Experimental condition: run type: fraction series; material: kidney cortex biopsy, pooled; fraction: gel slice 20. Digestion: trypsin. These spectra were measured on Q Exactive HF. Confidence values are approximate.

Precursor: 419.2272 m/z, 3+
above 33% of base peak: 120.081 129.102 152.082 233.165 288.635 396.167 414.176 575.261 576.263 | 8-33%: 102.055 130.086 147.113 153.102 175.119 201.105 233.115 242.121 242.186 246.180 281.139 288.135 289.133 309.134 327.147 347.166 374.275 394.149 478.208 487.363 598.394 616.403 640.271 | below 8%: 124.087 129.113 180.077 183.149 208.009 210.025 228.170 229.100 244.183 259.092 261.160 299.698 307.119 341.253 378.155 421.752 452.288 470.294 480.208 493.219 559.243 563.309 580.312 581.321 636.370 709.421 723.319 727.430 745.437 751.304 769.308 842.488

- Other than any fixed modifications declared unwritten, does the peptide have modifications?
  Yes, it has acetylation on the N-terminus.

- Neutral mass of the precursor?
  The value is 1254.660 Da, the product of (m/z − 1.00728) and 3.

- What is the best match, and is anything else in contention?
  (ac)-HFSPEELKVK
How sure: fairly confident
Competing matches: none close

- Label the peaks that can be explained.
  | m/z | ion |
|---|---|
| 129.102 | y1-H2O+ |
| 396.167 | b3-H2O+ |
| 414.176 | b3+ |
| 120.081 | imm. F |
| 152.082 | a1+ |
| 102.055 | imm. E |
| 246.180 | y2+ |
| 147.113 | y1+ |
| 327.147 | b2+ |
| 487.363 | y4+ |
| 374.275 | y3+ |
| 309.134 | b2-H2O+ |
| 616.403 | y5+ |
| 130.086 | y1-NH3+ |
| 242.186 | int. LK |
| 640.271 | b5+ |
| 598.394 | y5-H2O+ |
| 228.170 | y2-H2O+ |
| 470.294 | int. ELKV |
| 727.430 | y6-H2O+ |
| 244.183 | y4++ |
| 421.752 | y7++ |
| 299.698 | y5-H2O++ |
| 745.437 | y6+ |
| 493.219 | b4-H2O+ |
| 769.308 | b6+ |
| 842.488 | y7+ |
| 341.253 | int. LKV |
| 180.077 | b1+ |
| 751.304 | b6-H2O+ |
| 259.092 | int. EE |